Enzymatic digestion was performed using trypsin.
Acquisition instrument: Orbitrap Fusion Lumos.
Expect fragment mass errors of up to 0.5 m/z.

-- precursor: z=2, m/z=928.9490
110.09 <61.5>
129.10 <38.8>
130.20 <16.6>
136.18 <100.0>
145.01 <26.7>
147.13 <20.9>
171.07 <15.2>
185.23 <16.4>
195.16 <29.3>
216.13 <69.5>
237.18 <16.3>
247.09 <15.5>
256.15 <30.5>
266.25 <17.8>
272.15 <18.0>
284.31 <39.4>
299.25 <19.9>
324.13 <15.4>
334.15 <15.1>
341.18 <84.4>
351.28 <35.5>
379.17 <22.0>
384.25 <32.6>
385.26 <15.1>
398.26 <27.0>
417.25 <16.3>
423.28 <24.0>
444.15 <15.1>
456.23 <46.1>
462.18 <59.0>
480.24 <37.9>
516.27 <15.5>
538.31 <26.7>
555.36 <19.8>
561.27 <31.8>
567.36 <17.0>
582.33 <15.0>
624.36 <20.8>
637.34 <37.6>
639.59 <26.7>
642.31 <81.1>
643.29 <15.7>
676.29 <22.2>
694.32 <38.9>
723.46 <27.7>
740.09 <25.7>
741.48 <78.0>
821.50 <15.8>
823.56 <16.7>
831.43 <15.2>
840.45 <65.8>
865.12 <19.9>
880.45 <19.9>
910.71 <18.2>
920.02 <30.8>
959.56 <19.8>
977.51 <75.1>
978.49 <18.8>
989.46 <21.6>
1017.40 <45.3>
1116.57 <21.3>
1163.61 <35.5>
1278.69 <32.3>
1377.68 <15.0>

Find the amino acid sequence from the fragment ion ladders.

The precursor is at m/z 928.9490, its charge is 2+, and its neutral mass is 1855.883 Da.

y series, read from the C-terminus, beginning at water plus a proton (19.018):
y1 147.13: +128.11 = K/Q
y2 284.31: +137.18 = H
y3 341.18: +56.87 = G
y4 456.23: +115.05 = D
y5 555.36: +99.13 = V
y6 642.31: +86.95 = S
y7 741.48: +99.17 = V
y8 840.45: +98.97 = V
y9 977.51: +137.06 = H
y10 1163.61: +186.10 = W
y11 1278.69: +115.08 = D
y12 1377.68: +98.99 = V
Step from the last y ion to MH+: 479.21 = a stretch of undetermined residues

b ions in order from the N-terminus, measured from a proton (1.007):
b2 145.01: +144.00 = possibly G + S
b3 216.13: +71.12 = A
b4 379.17: +163.04 = Y
b5 480.24: +101.07 = T
b7 694.32: +214.08 = possibly D + V, or L/I + T
b8 880.45: +186.13 = W
b9 1017.40: +136.95 = H
b10 1116.57: +99.17 = V

These steps get as far as [gap 144.00]AYTVDWHVVSVDGH(K/Q), leaving the gaps open.

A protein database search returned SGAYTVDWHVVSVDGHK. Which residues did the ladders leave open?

Gap 144.00 -> SG (144.053)
Calculated mass 1855.885 Da; observed 1855.883 Da.

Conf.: very strong
Labelled peaks: Imm-H = 110.09; y(1)-H2O = 129.10; Imm-Y = 136.18; b(2) = 145.01; y(1) = 147.13; b(3) = 216.13; y(2)-H2O = 266.25; y(2) = 284.31; y(3)-NH3 = 324.13; y(3) = 341.18; b(4) = 379.17; y(4) = 456.23; b(5)-H2O = 462.18; b(5) = 480.24; y(5)-NH3 = 538.31; y(5) = 555.36; b(6)-H2O = 561.27; y(10)++ = 582.33; y(6)-H2O = 624.36; y(6) = 642.31; y(6) iso1 = 643.29; b(7)-H2O = 676.29; b(7) = 694.32; y(7)-H2O = 723.46; y(13)++ = 740.09; y(7) = 741.48; y(14)++ = 821.50; y(8) = 840.45; b(8) = 880.45; parent-H2O++ = 920.02; y(9)-H2O = 959.56; y(9) = 977.51; y(9) iso1 = 978.49; a(9) = 989.46; b(9) = 1017.40; b(10) = 1116.57; y(10) = 1163.61; y(11) = 1278.69; y(12) = 1377.68